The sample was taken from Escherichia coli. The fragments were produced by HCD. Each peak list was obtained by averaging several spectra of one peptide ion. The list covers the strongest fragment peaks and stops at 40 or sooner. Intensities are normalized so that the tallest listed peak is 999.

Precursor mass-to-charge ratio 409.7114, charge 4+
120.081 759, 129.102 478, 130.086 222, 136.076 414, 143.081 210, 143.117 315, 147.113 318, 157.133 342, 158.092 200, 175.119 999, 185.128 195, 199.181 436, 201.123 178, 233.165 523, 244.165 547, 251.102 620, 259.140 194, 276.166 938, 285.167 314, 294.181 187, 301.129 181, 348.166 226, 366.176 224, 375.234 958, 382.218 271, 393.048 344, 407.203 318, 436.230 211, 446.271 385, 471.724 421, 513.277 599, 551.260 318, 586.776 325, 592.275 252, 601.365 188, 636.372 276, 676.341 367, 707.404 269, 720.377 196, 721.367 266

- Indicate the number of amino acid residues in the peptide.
  14 residues.

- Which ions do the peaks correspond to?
  175.119 [y1]; 276.166 [y2]; 375.234 [y3]; 446.271 [y4]; 285.167 [b3]; 513.277 [b5]; 676.341 [b6]; 407.203 [b7²⁺]; 471.724 [b8²⁺]; 158.092 [y1-NH3]; 259.140 [y2-NH3]; 586.776 [b10-H2O²⁺]; 201.123 [internal VT]; 301.129 [internal YH]; 120.081 [immonium F]; 136.076 [immonium Y]

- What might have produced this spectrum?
  RAGLDYHEFTAVTR, 0.99

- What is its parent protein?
  tRNA (cytidine(34)-2'-O)-methyltransferase (trmL, P0AGJ7), residues 46 to 59.